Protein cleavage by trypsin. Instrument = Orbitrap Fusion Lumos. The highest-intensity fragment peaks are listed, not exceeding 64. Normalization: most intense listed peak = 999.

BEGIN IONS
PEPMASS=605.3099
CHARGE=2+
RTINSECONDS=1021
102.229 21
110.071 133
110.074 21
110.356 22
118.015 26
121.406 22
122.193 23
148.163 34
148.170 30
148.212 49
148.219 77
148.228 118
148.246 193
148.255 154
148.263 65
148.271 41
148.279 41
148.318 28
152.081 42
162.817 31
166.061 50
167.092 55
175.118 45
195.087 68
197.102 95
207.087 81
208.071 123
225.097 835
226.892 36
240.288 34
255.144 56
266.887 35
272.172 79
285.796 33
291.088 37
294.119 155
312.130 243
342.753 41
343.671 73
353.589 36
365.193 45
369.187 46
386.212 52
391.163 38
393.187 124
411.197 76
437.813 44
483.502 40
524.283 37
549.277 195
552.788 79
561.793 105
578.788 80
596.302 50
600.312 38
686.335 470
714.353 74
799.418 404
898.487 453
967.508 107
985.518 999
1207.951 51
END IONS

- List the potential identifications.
  SHSVIHYNPR (99%)

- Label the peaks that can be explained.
  110.07 immonium H, 175.12 y1+, 197.10 a2+, 207.09 b2-H2O+, 225.10 b2+, 255.14 y2-NH3+, 272.17 y2+, 294.12 b3-H2O+, 312.13 b3+, 343.67 y5++, 369.19 y3-NH3+, 386.21 y3+, 393.19 b4-H2O+, 411.20 b4+, 524.28 b5+, 549.28 y4+, 552.79 y9-H2O++, 561.79 y9++, 596.30 prec-H2O++, 686.34 y5+, 799.42 y6+, 898.49 y7+, 967.51 y8-H2O+, 985.52 y8+

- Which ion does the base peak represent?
  At m/z 985.518: y8+, corresponding to the last 8 residues (SVIHYNPR), charge 1+.

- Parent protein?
  Olfactomedin-like domain-containing protein (OLFML1, A0ABI7ZG61), residues 421 to 430.